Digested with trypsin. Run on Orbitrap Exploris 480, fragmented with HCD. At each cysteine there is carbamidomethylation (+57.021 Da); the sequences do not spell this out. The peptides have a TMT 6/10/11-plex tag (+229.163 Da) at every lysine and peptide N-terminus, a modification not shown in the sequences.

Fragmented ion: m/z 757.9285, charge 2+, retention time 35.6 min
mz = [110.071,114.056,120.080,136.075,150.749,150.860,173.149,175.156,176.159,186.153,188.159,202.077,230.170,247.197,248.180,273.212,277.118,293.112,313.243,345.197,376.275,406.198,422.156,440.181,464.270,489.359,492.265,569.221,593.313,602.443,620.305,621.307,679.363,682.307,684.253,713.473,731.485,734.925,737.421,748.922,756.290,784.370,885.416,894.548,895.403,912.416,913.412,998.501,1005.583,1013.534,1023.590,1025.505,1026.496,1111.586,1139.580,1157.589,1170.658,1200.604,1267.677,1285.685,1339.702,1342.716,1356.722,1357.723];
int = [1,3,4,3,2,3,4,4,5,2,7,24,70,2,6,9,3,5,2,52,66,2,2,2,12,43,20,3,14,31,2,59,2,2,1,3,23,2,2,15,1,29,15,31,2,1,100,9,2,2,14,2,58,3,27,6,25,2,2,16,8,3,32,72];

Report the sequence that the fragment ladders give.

The precursor at m/z 757.9285 with charge 2+ has a neutral mass of 1513.842 Da.

y series (read from the C-terminus; start 19.018, water plus a proton):
y1 376.275: +357.257 = K(+229.16)
y2 489.359: +113.084 = L/I
y3 602.443: +113.084 = L/I
y4 731.485: +129.042 = E
y5 894.548: +163.063 = Y
y6 1023.590: +129.042 = E
y7 1170.658: +147.068 = F
What is left from the last y ion to MH+: 344.19 = D with the terminal +229.16

b series, read from the N-terminus, beginning at a proton (1.007):
b1 345.197: +344.190 = D with the terminal +229.16
b2 492.265: +147.068 = F
b3 621.307: +129.042 = E
b4 784.370: +163.063 = Y
b5 913.412: +129.042 = E
b6 1026.496: +113.084 = L/I
b7 1139.580: +113.084 = L/I
Whole peptide (MH+, less water) minus the last b ion: 357.26 = K(+229.16)

For the matched peptide, DFEYEIIK, the calculated mass is 1513.843 Da. The ladders do not distinguish L from I.

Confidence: 0.99
Labelled peaks:
120.080 imm. F
136.075 imm. Y
230.170 tag ion
277.118 internal FE
293.112 internal EY
345.197 b1
376.275 y1
406.198 internal YEI
422.156 internal EYE
440.181 internal FEY
464.270 a2
489.359 y2
492.265 b2
569.221 internal FEYE
593.313 a3
602.443 y3
621.307 b3
713.473 y4-H2O
731.485 y4
748.922 prec-H2O^2
784.370 b4
885.416 a5
894.548 y5
895.403 b5-H2O
913.412 b5
998.501 a6
1005.583 y6-H2O
1023.590 y6
1026.496 b6
1111.586 a7
1139.580 b7
1170.658 y7